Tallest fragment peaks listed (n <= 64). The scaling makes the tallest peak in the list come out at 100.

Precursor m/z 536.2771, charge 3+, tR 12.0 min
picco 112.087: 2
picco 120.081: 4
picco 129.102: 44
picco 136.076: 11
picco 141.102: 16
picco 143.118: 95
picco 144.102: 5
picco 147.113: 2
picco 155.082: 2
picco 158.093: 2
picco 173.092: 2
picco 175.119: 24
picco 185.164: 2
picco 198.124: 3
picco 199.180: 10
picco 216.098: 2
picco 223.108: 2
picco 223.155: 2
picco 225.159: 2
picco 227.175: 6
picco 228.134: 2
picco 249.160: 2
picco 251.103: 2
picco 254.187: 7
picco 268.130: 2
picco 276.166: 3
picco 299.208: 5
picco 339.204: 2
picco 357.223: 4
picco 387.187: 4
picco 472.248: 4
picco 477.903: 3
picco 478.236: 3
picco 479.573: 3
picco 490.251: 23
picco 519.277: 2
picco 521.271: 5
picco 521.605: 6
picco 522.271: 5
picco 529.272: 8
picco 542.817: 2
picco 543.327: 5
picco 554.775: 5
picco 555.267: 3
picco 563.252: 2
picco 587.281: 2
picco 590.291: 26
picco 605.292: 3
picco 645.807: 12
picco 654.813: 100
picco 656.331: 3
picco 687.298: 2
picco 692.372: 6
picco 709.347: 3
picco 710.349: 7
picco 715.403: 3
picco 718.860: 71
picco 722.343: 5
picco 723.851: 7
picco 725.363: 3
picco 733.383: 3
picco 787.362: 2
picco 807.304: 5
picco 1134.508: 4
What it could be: {"(+57.02)-LKEAETRAEFAER": "75%"}
Fragment matches:
picco 112.087: 2 "imm(R-NH3)"
picco 120.081: 4 "imm(F)"
picco 129.102: 44 "?"
picco 136.076: 11 "?"
picco 141.102: 16 "b2-H2O²⁺"
picco 143.118: 95 "a1"
picco 144.102: 5 "?"
picco 147.113: 2 "?"
picco 155.082: 2 "?"
picco 158.093: 2 "y1-NH3"
picco 173.092: 2 "?"
picco 175.119: 24 "y1"
picco 185.164: 2 "?"
picco 198.124: 3 "?"
picco 199.180: 10 "?"
picco 216.098: 2 "?"
picco 223.108: 2 "?"
picco 223.155: 2 "?"
picco 225.159: 2 "?"
picco 227.175: 6 "?"
picco 228.134: 2 "?"
picco 249.160: 2 "?"
picco 251.103: 2 "?"
picco 254.187: 7 "?"
picco 268.130: 2 "?"
picco 276.166: 3 "?"
picco 299.208: 5 "b2"
picco 339.204: 2 "?"
picco 357.223: 4 "?"
picco 387.187: 4 "?"
picco 472.248: 4 "?"
picco 477.903: 3 "?"
picco 478.236: 3 "?"
picco 479.573: 3 "y12³⁺"
picco 490.251: 23 "y8²⁺"
picco 519.277: 2 "?"
picco 521.271: 5 "?"
picco 521.605: 6 "?"
picco 522.271: 5 "y4"
picco 529.272: 8 "?"
picco 542.817: 2 "?"
picco 543.327: 5 "?"
picco 554.775: 5 "y9²⁺"
picco 555.267: 3 "?"
picco 563.252: 2 "?"
picco 587.281: 2 "?"
picco 590.291: 26 "y10²⁺"
picco 605.292: 3 "?"
picco 645.807: 12 "y11-H2O²⁺"
picco 654.813: 100 "y11²⁺"
picco 656.331: 3 "?"
picco 687.298: 2 "?"
picco 692.372: 6 "?"
picco 709.347: 3 "?"
picco 710.349: 7 "y12-NH3²⁺"
picco 715.403: 3 "?"
picco 718.860: 71 "y12²⁺"
picco 722.343: 5 "y6"
picco 723.851: 7 "?"
picco 725.363: 3 "?"
picco 733.383: 3 "?"
picco 787.362: 2 "?"
picco 807.304: 5 "?"
picco 1134.508: 4 "?"

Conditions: The biological source of the sample is Homo sapiens. Conditions of this sample: material: cell-derived xenograft tumor; extract: HA-agarose immunoprecipitate, tryptic digest. Digest: trypsin. Peptides were fragmented with HCD and the spectra were recorded on Q Exactive HF.